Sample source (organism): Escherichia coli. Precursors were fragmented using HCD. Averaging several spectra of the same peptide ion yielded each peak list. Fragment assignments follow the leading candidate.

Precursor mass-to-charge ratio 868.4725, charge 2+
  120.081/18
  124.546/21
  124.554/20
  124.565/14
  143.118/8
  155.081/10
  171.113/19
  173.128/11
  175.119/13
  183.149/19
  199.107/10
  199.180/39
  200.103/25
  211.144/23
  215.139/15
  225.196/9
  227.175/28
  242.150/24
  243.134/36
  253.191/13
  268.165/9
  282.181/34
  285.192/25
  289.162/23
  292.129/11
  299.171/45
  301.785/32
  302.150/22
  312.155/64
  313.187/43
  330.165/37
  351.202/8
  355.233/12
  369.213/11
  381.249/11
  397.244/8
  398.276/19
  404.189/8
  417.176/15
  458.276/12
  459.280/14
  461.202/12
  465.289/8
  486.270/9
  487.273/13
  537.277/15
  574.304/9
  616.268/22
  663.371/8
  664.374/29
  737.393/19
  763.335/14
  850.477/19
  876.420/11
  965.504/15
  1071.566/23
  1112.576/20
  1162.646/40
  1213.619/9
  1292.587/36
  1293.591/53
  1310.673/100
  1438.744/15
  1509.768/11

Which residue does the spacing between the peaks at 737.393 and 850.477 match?
The spacing comes out at 113.084. That corresponds to leucine or isoleucine (L/I), residue mass 113.084.

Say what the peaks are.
[(175.119, "y1 +R"), (537.277, "y4 +SQF"), (737.393, "y6 +SI"), (850.477, "y7 +L"), (965.504, "y8 +D"), (1112.576, "y9 +F"), (1213.619, "y10 +T"), (1310.673, "y11 +P"), (1509.768, "y14 +AGA"), (227.175, "b2 +LL"), (355.233, "b4 +AG"), (199.180, "a2"), (200.103, "AGA internal"), (242.150, "LAG internal"), (313.187, "LAGA internal"), (461.202, "PTFD internal"), (120.081, "immonium F")]

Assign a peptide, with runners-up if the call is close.
LLAGAPTFDLSISQFR (very strong, 99%)

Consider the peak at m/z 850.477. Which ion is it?
The ion observed at m/z 850.477 is y7. It represents the last 7 residues (LSISQFR), charge 1+.

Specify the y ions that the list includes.
y1, y4, y6, y7, y8, y9, y10, y11 and y14.

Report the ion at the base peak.
The ion observed at m/z 1310.673 is y11. It represents the last 11 residues (PTFDLSISQFR), charge 1+.